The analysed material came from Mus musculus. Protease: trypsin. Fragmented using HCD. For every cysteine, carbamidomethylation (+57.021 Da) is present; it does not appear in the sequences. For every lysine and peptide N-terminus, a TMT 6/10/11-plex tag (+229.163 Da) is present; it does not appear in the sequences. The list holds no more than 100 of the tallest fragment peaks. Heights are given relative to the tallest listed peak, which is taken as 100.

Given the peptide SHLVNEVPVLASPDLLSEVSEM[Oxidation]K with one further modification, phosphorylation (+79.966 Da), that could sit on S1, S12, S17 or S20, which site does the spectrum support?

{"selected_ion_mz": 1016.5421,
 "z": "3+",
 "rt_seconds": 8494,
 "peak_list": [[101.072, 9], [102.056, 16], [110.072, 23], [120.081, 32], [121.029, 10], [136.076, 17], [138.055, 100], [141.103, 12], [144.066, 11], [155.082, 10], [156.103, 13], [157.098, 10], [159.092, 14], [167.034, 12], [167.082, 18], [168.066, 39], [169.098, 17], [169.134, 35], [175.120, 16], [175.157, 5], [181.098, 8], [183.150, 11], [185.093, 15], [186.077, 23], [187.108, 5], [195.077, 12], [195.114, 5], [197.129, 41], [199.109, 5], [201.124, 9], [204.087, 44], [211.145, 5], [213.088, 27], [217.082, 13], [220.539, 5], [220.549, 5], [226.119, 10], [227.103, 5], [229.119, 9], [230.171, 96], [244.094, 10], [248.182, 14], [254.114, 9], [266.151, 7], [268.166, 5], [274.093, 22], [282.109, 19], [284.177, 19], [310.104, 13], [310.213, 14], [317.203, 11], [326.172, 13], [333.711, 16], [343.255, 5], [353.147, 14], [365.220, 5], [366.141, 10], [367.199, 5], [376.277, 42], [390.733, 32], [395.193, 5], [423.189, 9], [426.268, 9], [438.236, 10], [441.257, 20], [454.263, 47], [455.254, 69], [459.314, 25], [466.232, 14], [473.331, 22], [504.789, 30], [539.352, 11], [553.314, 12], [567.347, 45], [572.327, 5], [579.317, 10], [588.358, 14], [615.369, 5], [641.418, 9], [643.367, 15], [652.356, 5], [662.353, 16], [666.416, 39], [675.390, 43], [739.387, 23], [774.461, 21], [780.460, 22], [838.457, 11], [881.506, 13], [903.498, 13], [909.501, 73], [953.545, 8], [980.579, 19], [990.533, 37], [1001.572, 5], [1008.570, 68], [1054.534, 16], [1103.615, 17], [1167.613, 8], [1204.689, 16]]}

The assignment to S12 agrees with y_7 at 1054.534 and y_8 at 1167.613, while the assignment to S17 does not. Modification at S12 explains y_4 at 739.387, y_5 at 838.457 and y_7 at 1054.534; modification at S20 does not. The fragment evidence, b_6^2 at 455.254, b_6 at 909.501 and b_7 at 1008.570, agrees with S12 but not with S1. The modification sits at S12, so the peptide is SHLVNEVPVLAS[Phospho]PDLLSEVSEM[Oxidation]K.

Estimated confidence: good, 90%
Explained peaks: {"376.277": "y_1 +K", "652.356": "y_3 +EM[Oxidation]", "739.387": "y_4 +S", "838.457": "y_5 +V", "1054.534": "y_7 +SE", "1167.613": "y_8 +L", "317.203": "b_1 +S", "454.263": "b_2 +H", "567.347": "b_3 +L", "284.177": "b_3^2", "666.416": "b_4 +V", "333.711": "b_4^2", "780.460": "b_5 +N", "390.733": "b_5^2", "909.501": "b_6 +E", "455.254": "b_6^2", "1008.570": "b_7 +V", "504.789": "b_7^2", "553.314": "b_8^2 +P", "1204.689": "b_9 +V", "459.314": "y_2-64", "588.358": "y_3-64", "675.390": "y_4-64", "774.461": "y_5-64", "903.498": "y_6-64", "990.533": "y_7-64", "1103.615": "y_8-64", "426.268": "a_2", "539.352": "a_3", "881.506": "a_6", "980.579": "a_7", "310.213": "internal PVL", "326.172": "internal EVP", "102.056": "imm E", "110.072": "imm H", "230.171": "intact tag"}